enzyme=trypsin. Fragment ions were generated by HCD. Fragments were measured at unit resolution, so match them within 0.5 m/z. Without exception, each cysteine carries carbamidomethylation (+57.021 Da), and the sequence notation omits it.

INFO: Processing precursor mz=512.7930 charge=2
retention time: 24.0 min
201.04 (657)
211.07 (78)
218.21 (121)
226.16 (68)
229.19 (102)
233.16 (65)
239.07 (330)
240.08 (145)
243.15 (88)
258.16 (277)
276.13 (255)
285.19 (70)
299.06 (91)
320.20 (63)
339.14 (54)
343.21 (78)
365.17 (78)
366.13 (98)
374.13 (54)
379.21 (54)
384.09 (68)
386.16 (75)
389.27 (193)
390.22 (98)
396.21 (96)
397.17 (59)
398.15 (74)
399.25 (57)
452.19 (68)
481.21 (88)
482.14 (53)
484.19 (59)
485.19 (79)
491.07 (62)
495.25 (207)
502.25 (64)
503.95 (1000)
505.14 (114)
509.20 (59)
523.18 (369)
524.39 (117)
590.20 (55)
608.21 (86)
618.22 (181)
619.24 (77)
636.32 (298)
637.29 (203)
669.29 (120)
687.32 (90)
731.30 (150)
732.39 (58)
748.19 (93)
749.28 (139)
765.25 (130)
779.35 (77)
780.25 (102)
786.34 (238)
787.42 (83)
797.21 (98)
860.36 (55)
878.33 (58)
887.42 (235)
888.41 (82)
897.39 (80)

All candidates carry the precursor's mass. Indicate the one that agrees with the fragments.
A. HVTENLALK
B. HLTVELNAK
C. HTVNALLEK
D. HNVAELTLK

The answer is HTVNALLEK, option C. Count of matched b and y ions: 4 for A, 4 for B, 13 for C and 4 for D.

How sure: almost certain
Fragment assignments: 211.07 a2, 239.07 b2, 276.13 y2, 320.20 b3-H2O, 389.27 y3, 452.19 b4, 484.19 y4-H2O, 485.19 y4-NH3, 495.25 a5, 502.25 y4, 503.95 p-H2O^2+, 523.18 b5, 618.22 b6-H2O, 636.32 b6, 669.29 y6-H2O, 687.32 y6, 731.30 b7-H2O, 749.28 b7, 786.34 y7, 787.42 y7 isotope, 860.36 b8-H2O, 878.33 b8, 887.42 y8, 888.41 y8 isotope